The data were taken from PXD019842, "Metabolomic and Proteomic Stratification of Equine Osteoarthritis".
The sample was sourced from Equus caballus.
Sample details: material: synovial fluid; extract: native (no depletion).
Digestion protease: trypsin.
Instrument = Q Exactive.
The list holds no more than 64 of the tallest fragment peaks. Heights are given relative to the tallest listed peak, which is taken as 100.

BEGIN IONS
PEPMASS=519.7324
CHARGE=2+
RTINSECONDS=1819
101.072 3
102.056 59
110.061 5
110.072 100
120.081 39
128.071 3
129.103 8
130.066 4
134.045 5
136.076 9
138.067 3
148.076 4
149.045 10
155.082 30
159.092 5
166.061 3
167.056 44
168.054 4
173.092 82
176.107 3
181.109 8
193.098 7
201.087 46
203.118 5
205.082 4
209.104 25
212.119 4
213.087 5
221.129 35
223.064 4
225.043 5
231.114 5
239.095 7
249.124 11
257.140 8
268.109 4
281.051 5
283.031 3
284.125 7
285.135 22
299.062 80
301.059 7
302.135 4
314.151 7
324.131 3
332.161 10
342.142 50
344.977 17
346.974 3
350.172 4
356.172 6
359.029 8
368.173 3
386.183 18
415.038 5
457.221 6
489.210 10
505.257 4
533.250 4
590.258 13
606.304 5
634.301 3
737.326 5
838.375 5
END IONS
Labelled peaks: 134.045 [y1 +D] | 205.082 [y2 +A] | 342.142 [y3 +H] | 489.210 [y4 +F] | 590.258 [y5 +T] | 737.326 [y6 +F] | 838.375 [y7 +T] | 201.087 [b2 +AE] | 302.135 [b3 +T] | 324.131 [y3-H2O] | 284.125 [b3-H2O] | 173.092 [a2] | 181.109 [internal HA-CO] | 209.104 [internal HA] | 221.129 [internal TF-CO] | 231.114 [internal TF-H2O] | 249.124 [internal TF] | 257.140 [internal FH-CO] | 285.135 [internal FH] | 332.161 [internal TFT-H2O] | 350.172 [internal TFT] | 356.172 [internal FHA] | 368.173 [internal TFH-H2O] | 386.183 [internal TFH] | 457.221 [internal TFHA] | 533.250 [internal FTFH] | 102.056 [E immonium] | 110.072 [H immonium] | 120.081 [F immonium]
Possible identities:
#1 AETFTFHAD (confidence 99%)
Chemical formula: C47H63N11O16
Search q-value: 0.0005
Neutral mass: 1037.450 Da
Peptide ends: one end was not made by the enzyme
Order taken from the database: A1-E2